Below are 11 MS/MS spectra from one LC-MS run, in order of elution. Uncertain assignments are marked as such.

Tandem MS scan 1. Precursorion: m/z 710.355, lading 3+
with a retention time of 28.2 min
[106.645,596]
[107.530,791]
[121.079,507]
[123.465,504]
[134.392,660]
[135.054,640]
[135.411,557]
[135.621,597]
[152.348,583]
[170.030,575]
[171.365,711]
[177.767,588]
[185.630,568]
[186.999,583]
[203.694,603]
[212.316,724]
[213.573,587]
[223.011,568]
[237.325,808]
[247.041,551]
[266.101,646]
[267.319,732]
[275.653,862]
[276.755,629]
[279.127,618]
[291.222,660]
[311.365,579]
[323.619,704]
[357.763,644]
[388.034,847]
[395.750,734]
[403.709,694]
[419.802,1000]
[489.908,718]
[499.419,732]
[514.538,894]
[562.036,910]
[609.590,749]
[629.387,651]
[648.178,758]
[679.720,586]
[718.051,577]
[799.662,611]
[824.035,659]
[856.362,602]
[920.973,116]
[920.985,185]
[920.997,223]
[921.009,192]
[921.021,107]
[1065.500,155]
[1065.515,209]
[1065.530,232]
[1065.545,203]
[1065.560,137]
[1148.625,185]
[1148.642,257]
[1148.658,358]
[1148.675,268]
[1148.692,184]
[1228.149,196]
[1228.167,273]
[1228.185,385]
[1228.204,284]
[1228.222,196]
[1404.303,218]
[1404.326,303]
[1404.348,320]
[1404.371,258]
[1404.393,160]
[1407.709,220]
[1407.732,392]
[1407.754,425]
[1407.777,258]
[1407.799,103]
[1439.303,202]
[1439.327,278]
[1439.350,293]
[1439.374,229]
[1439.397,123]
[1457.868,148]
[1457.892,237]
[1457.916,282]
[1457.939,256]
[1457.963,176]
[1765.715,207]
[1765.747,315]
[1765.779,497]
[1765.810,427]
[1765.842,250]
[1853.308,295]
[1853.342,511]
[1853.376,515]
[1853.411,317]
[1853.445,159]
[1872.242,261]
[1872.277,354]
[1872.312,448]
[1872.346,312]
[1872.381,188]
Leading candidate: none found

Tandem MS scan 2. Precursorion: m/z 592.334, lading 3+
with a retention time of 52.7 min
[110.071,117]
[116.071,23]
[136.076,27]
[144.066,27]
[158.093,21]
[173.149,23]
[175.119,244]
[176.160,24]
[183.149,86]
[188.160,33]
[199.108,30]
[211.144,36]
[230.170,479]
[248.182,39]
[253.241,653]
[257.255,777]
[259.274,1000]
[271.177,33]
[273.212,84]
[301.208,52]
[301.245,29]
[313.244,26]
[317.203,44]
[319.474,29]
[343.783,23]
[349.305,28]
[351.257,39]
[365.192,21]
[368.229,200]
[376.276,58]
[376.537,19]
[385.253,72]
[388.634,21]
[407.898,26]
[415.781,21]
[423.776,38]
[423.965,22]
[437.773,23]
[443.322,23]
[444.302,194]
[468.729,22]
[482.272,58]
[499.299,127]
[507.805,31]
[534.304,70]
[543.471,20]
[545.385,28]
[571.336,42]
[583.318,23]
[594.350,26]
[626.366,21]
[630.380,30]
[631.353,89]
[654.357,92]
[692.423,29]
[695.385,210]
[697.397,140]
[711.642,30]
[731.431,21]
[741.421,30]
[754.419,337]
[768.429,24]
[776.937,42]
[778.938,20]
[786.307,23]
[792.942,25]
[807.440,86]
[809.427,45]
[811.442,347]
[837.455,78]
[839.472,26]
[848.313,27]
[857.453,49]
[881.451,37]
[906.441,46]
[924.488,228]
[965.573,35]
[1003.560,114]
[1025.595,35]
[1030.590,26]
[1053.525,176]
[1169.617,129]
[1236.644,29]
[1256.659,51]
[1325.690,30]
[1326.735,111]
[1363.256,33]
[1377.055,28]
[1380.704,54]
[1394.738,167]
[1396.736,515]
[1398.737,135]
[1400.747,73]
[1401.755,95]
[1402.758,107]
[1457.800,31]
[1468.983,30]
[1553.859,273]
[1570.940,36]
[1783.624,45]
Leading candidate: (tmt)-AK(tmt)ESM(ox)GPTNPIR
Confidence: 99%
Peaks accounted for: 158.093 y1-NH3, 175.119 y1, 230.170 cleaved tag, 271.177 y2-NH3, 273.212 a1, 301.208 b1, 368.229 y3-NH3, 385.253 y3, 437.773 b4++, 482.272 y4-NH3, 499.299 y4, 583.318 y5-NH3, 697.397 y6, 754.419 y7, 837.455 y8-CH4SO, 924.488 y9-CH4SO, 1003.560 b5-H2O, 1053.525 y10-CH4SO, 1326.735 b9-CH4SO

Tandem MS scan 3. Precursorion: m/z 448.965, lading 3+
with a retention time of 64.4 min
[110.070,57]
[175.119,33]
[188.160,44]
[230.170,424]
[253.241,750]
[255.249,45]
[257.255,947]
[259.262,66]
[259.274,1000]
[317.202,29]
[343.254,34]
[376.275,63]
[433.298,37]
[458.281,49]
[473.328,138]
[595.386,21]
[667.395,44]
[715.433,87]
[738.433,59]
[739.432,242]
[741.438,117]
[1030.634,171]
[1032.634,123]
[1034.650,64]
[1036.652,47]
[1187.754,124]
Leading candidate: no reliable match

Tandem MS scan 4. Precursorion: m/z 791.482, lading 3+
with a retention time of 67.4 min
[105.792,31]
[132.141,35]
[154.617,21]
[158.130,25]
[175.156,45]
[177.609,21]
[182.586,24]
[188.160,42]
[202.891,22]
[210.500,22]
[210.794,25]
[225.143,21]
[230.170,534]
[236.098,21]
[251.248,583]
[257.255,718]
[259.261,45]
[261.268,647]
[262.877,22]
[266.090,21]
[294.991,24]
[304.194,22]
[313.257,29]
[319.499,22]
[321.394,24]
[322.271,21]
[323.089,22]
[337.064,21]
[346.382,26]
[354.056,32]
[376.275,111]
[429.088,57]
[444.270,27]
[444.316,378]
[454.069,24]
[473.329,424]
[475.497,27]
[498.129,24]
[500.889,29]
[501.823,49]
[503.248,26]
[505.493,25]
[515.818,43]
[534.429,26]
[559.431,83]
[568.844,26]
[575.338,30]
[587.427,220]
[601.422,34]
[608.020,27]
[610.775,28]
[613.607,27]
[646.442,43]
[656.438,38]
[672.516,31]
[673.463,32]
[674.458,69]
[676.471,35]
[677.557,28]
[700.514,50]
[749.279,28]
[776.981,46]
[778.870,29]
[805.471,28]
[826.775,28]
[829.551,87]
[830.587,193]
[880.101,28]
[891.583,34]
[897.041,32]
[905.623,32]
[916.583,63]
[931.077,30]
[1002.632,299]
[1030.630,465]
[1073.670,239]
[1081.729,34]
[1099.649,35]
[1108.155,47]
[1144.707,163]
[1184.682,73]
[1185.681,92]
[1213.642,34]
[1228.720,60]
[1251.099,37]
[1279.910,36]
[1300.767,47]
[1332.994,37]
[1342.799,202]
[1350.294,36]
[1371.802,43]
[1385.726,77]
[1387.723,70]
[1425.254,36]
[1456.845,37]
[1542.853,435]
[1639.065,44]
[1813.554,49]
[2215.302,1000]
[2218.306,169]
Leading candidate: (tmt)-K(tmt)IESNPTAAGDK(tmt)PK(tmt)
Confidence: 99%
Peaks accounted for: 230.170 cleaved tag, 376.275 y1, 473.329 y2, 501.823 y5++, 515.818 b5++, 559.431 a1, 587.427 b1, 672.516 a2, 700.514 b2, 829.551 b3, 830.587 y3, 916.583 b4, 1002.632 y5, 1030.630 b5, 1073.670 y6, 1144.707 y7, 1228.720 b7, 1342.799 y9, 1456.845 y10, 1542.853 b11

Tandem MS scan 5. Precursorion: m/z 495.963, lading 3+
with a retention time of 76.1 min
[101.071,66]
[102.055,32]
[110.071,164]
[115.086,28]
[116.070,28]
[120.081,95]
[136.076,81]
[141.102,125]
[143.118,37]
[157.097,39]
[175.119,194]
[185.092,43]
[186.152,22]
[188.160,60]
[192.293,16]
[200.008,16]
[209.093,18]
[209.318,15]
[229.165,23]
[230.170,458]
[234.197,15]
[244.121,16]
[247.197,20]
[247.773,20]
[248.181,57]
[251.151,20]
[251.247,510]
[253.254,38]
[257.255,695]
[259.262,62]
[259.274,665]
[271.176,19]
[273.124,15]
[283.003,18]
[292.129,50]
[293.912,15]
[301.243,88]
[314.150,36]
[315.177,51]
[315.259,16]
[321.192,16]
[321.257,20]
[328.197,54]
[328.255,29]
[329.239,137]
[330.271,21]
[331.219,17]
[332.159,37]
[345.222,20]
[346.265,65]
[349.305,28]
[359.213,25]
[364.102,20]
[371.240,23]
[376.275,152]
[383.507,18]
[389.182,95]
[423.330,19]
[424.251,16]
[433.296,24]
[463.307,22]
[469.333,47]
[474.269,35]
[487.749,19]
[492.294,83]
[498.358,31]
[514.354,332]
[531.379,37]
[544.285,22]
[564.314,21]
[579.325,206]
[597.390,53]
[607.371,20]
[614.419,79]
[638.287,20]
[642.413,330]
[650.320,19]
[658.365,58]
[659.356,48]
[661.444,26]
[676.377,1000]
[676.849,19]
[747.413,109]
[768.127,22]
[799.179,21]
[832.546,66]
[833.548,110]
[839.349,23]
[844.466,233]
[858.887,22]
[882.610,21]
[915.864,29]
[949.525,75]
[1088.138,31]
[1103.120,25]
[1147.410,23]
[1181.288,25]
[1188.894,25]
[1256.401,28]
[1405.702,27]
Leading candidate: unassigned

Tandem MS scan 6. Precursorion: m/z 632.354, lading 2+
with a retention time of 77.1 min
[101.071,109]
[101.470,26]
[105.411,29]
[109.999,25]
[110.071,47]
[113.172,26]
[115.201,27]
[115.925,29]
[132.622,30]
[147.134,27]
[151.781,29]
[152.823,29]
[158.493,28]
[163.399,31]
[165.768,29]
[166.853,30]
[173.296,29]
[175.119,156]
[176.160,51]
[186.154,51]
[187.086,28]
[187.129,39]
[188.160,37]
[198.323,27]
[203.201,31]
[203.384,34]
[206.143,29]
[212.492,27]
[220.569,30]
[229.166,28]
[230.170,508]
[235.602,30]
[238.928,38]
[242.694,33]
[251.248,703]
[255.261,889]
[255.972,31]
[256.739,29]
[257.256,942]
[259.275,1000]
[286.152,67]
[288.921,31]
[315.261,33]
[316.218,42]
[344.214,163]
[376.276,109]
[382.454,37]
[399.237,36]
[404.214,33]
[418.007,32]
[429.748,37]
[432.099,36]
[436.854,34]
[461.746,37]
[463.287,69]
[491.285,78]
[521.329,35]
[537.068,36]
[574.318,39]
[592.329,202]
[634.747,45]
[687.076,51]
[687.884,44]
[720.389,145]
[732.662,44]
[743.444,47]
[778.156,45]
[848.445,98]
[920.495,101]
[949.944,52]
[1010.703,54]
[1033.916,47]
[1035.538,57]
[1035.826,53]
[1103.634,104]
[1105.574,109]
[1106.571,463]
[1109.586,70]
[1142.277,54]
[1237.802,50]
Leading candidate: (tmt)-NFTQQLQR
Confidence: 75%
Peaks accounted for: 101.071 immonium Q, 175.119 y1, 230.170 cleaved tag, 286.152 y2-NH3, 316.218 a1, 344.214 b1, 399.237 y3-NH3, 463.287 a2, 491.285 b2, 574.318 b3-H2O, 592.329 b3, 720.389 b4, 848.445 b5, 920.495 y7

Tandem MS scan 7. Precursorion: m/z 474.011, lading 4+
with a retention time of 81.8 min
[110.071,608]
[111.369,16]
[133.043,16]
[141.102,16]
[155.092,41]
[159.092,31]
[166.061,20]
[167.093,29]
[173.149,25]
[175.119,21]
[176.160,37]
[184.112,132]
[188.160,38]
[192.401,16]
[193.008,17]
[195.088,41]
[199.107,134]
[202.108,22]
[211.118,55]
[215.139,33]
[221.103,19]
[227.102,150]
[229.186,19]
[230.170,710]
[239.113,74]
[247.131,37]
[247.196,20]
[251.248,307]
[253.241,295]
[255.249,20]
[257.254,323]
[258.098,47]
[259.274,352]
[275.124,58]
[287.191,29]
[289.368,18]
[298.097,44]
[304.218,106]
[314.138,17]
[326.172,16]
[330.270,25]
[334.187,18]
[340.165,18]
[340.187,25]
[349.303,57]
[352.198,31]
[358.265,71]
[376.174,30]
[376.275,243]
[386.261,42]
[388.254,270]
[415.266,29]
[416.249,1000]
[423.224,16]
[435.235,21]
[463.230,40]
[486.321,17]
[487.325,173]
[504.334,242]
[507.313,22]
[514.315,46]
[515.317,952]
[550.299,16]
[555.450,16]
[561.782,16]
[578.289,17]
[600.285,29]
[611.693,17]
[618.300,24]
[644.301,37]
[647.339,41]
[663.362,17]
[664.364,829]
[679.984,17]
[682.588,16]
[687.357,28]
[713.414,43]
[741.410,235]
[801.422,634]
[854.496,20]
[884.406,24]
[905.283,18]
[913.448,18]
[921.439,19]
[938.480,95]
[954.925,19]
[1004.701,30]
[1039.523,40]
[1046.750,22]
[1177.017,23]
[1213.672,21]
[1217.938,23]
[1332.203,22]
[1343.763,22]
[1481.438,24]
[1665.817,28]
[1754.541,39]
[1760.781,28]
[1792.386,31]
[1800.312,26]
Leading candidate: (tmt)-WVPEITHHC(cam)QK(tmt)
Confidence: 99%
Peaks accounted for: 110.071 immonium H, 133.043 immonium C(cam), 159.092 immonium W, 199.107 int PE-CO, 211.118 int TH-CO, 215.139 int IT, 221.103 int TH-H2O, 227.102 int PE, 230.170 cleaved tag, 239.113 int TH, 247.131 int HH-CO, 275.124 int HH, 298.097 int HC(cam), 326.172 int VPE, 334.187 int ITH-H2O, 340.187 int PEI, 352.198 int ITH, 358.265 y1-H2O, 376.174 int THH, 376.275 y1, 388.254 a1, 416.249 b1, 486.321 y2-H2O, 487.325 a2, 504.334 y2, 515.317 b2, 578.289 int PEITH, 647.339 y3-NH3, 664.364 y3, 713.414 a4, 741.410 b4, 801.422 y4, 854.496 b5, 938.480 y5, 1039.523 y6

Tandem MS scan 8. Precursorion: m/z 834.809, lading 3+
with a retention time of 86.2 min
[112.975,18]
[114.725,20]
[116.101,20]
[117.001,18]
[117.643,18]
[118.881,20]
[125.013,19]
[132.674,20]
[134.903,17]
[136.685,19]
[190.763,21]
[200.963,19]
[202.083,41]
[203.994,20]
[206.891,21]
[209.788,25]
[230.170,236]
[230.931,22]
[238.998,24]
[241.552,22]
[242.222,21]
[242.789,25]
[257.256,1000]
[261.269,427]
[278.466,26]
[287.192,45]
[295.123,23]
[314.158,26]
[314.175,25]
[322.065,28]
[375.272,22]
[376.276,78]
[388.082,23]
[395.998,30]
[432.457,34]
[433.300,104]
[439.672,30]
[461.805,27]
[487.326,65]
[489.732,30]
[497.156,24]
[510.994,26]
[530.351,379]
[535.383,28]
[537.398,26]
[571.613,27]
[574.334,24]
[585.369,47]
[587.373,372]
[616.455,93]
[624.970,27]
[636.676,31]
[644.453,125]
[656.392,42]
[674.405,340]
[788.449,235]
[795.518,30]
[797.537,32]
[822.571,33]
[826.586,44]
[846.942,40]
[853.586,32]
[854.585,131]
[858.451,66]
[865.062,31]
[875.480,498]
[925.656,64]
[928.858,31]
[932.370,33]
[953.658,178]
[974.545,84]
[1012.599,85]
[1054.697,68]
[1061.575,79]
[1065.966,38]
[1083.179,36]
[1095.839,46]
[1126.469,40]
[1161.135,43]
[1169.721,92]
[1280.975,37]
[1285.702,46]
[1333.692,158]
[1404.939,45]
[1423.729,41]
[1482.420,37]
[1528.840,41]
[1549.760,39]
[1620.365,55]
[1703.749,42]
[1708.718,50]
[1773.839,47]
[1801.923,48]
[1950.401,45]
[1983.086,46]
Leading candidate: no confident match

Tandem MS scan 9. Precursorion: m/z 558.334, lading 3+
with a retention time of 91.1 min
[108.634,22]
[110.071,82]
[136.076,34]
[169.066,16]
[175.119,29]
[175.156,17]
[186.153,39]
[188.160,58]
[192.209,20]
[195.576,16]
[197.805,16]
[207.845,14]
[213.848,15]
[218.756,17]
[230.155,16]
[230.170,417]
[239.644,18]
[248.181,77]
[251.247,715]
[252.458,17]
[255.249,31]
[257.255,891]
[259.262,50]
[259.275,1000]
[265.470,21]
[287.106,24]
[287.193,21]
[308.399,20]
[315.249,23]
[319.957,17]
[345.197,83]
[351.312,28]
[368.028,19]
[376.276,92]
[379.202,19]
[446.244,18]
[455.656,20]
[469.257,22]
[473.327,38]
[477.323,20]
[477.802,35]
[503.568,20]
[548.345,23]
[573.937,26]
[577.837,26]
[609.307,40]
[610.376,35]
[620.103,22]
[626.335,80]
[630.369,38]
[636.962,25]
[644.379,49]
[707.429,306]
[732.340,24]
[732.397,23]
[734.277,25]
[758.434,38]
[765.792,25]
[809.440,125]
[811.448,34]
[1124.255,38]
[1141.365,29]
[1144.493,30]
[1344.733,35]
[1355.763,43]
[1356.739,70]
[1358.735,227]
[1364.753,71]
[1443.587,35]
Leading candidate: (tmt)-DTYK(tmt)PSFK(tmt)
Confidence: 85%
Peaks accounted for: 136.076 immonium Y, 230.170 cleaved tag, 345.197 b1, 376.276 y1, 446.244 b2, 609.307 b3, 610.376 y3, 707.429 y4

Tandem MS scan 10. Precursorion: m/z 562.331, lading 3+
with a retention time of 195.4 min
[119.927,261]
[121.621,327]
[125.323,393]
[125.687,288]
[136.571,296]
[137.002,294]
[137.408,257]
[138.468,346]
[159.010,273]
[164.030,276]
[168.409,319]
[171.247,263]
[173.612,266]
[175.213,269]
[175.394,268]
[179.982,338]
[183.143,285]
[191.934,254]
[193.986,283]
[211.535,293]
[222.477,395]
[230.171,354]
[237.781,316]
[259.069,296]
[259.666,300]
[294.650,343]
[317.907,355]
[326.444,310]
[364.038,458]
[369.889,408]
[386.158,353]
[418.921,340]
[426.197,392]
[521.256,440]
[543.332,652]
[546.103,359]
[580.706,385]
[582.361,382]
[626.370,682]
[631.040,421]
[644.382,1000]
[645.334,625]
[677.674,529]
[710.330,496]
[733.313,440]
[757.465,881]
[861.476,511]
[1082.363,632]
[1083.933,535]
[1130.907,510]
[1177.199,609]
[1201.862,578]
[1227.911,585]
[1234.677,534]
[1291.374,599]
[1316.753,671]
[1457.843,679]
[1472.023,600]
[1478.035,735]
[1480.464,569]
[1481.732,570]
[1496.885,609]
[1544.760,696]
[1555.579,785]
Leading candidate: (tmt)-VVDTLLGLGADINR
Confidence: 60%
Peaks accounted for: 136.571 y2-NH3++, 230.171 cleaved tag, 543.332 b3, 626.370 b4-H2O, 644.382 b4, 645.334 y6, 757.465 b5

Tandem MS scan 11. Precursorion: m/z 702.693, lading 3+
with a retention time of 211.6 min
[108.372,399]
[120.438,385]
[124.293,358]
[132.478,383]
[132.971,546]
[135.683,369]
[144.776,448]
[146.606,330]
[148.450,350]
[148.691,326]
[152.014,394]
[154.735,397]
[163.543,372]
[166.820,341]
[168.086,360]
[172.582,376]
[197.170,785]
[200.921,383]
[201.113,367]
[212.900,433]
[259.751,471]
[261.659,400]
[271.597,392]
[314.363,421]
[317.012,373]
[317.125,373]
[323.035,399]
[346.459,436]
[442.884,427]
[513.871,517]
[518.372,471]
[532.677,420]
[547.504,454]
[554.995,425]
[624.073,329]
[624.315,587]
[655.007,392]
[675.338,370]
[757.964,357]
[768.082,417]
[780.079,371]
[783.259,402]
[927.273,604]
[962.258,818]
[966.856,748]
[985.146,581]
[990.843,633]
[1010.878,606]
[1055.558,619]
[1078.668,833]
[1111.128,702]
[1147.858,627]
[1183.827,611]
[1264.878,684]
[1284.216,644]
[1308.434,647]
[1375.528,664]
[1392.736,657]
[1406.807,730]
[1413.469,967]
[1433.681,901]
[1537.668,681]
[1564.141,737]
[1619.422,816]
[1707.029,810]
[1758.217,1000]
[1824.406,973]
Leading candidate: unknown

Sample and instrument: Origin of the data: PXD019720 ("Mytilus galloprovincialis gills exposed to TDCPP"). The biological source of the sample is Mytilus galloprovincialis. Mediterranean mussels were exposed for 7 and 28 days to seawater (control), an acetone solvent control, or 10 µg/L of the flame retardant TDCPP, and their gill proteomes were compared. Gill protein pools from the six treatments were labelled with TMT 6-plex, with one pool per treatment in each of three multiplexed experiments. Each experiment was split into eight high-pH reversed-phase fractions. Sample details: run type: fraction series; material: gills; mixed conditions: control, solvent control (acetone) and TDCPP 10 µg/L at 7 and 28 days; extract: high pH reversed-phase peptide fraction; fraction: fraction 6. Protein cleavage by trypsin. Acquisition instrument: LTQ Orbitrap Elite.